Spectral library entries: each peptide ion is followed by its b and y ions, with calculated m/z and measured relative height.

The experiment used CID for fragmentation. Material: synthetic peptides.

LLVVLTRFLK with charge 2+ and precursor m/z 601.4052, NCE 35
227.18 46 b2
260.20 8 y2
326.24 31 b3
389.25 7 y6++
398.28 9 b7++
407.27 10 y3
425.31 15 b4
438.79 28 y7++
471.81 7 b8++
488.32 100 y8++
528.35 4 b9++
538.40 8 b5
544.86 26 y9++
563.37 19 y4
639.44 2 b6
664.41 56 y5
777.50 69 y6
795.55 18 b7
876.57 75 y7
942.61 31 b8
975.63 49 y8
1055.70 56 b9
1088.72 2 y9

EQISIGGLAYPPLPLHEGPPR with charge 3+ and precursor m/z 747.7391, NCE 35
258.11 2 b2
371.19 2 b3
426.25 1 y4
451.75 6 y8++
508.29 1 y9++
555.29 1 y5
571.31 2 b5
605.34 68 y11++
628.33 1 b6
686.87 29 y12++
722.39 27 y13++
778.93 6 y14++
798.44 2 b8
807.44 20 y15++
835.95 100 y16++
869.47 2 b9
892.50 13 y17++
902.48 2 y8
908.49 1 b17++
936.01 26 y18++
937.00 12 b18++
992.55 16 y19++
1015.57 5 y9
1032.54 3 b10
1209.67 2 y11

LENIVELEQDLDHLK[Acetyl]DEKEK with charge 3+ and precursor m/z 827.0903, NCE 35
243.13 2 b2
357.18 7 b3
404.25 1 y3
470.26 6 b4
533.29 2 y4
569.33 5 b5
648.32 2 y5
648.84 4 y10++
698.37 4 b6
706.36 3 y11++
770.39 10 y12++
774.88 2 b13++
811.46 5 b7
818.43 15 y6
834.91 2 y13++
891.45 20 y14++
931.51 1 y7
940.50 2 b8
955.97 48 y15++
973.99 2 b16++
1005.50 100 y16++
1038.51 1 b17++
1062.05 14 y17++
1068.57 4 y8
1119.07 56 y18++
1167.08 2 b19++
1183.60 5 y9
1296.67 1 b11

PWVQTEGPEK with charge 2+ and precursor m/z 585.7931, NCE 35
284.14 59 b2
330.66 1 y6++
373.21 8 y3
383.21 17 b3
394.69 2 y7++
430.23 29 y4
444.23 2 y8++
511.27 15 b4
537.27 12 y9++
559.27 13 y5
612.31 5 b5
660.32 27 y6
741.36 12 b6
788.38 33 y7
798.38 6 b7
887.45 100 y8
895.43 4 b8
1024.47 7 b9
1073.53 15 y9

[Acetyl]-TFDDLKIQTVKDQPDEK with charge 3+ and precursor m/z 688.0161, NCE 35
244.62 2 y4++
276.16 18 y2
391.18 1 y3
430.21 4 y7++
488.24 9 y4
521.19 11 b4
530.27 3 y9++
552.78 12 b9++
594.30 4 y10++
616.29 11 y5
634.27 17 b5
650.84 15 y11++
666.36 1 b11++
714.89 18 y12++
723.88 23 b12++
731.32 16 y6
762.37 3 b6
771.43 22 y13++
787.91 6 b13++
828.94 24 y14++
859.42 16 y7
875.45 7 b7
886.46 42 y15++
893.95 100 b15++
958.48 10 y8
959.99 12 y16++
1003.51 3 b8
1059.53 4 y9
1104.56 2 b9
1187.59 2 y10
1203.63 4 b10
1331.72 1 b11

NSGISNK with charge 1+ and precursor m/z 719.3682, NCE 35
202.08 3 b2
259.10 29 b3
261.16 22 y2
348.19 100 y3
372.19 31 b4
459.22 14 b5
461.27 19 y4
518.29 61 y5
573.26 31 b6
605.33 52 y6

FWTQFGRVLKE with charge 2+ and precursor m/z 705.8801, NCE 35
276.16 15 y2
334.15 19 b2
389.24 5 y3
424.75 2 y7++
435.20 7 b3
462.23 4 b7++
488.31 5 y4
488.78 4 y8++
511.76 8 b8++
539.31 20 y9++
563.26 6 b4
568.31 7 b9++
632.35 61 b10++
644.41 14 y5
701.43 3 y6
710.33 1 b5
767.35 6 b6
848.50 35 y7
923.45 13 b7
976.56 19 y8
1022.52 26 b8
1077.61 52 y9
1135.60 100 b9
1263.68 7 y10

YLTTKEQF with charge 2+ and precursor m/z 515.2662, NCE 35
166.09 10 y1
276.14 44 y4++
277.15 59 b2
294.14 38 y2
378.20 9 b3
423.19 7 y3
432.73 13 b7++
433.73 100 y7++
551.28 1 y4
607.34 1 b5
652.33 6 y5
736.39 6 b6
753.38 71 y6
864.45 15 b7
866.46 3 y7

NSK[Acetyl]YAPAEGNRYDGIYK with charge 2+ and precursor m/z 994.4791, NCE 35
310.18 14 y2
372.19 21 b3
423.26 2 y3
480.28 43 y4
480.72 13 b9++
535.25 7 b4
537.75 2 b10++
543.27 2 y9++
595.31 5 y5
606.29 12 b5
607.79 3 y10++
691.84 15 y12++
703.34 1 b6
727.36 9 y13++
754.84 1 b13++
758.37 8 y6
774.38 4 b7
783.35 3 b14++
808.89 11 y14++
893.94 20 y15++
903.42 19 b8
914.47 5 y7
921.43 10 b16++
937.46 21 y16++
960.44 2 b9
1028.52 1 y8
1074.49 4 b10
1085.54 31 y9
1214.58 9 y10
1230.59 7 b11
1285.62 7 y11
1382.67 100 y12
1393.65 7 b12
1453.71 32 y13
1508.68 63 b13
1565.70 2 b14
1616.77 13 y14
1678.78 18 b15
1841.85 2 b16